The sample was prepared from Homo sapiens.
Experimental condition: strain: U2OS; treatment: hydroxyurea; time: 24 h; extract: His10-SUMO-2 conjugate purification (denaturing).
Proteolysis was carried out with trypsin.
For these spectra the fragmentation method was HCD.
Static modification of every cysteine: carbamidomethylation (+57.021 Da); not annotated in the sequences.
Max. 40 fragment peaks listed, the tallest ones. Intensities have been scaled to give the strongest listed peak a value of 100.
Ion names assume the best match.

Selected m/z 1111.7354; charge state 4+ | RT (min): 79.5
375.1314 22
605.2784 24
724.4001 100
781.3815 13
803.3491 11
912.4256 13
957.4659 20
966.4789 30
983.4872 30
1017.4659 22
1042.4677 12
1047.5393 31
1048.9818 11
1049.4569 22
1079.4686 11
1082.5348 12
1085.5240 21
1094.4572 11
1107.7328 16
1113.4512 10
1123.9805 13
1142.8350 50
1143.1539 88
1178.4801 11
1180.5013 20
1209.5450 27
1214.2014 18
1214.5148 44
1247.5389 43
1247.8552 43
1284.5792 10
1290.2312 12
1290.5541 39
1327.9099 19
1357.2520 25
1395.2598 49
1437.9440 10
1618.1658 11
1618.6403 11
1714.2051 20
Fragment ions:
- 781.3815: y6
- 912.4256: y7
- 1209.5450: y10
- 605.2784: y10^2+
- 1113.4512: y18^2+
- 1142.8350: y28^3+
- 1180.5013: y29^3+
- 1214.2014: y30^3+
- 1290.2312: y32^3+
- 1327.9099: y33^3+
- 1395.2598: y35^3+
- 1437.9440: y36^3+
- 375.1314: b3
- 803.3491: b7
- 1017.4659: b9
Ranked matches:
1. MQDSLEVTLPSKQEEEDEEEEEEEKDQPAEMEYLNSR isolated at M+1 - 45%
2. MQDSLEVTLPSKQEEEDEEEEEEEKDQ[+0.9840]PAEMEYLNSR - 40%
From protein: Transcription cofactor vestigial-like protein 3 (VGLL3, A8MV65); Species: Homo sapiens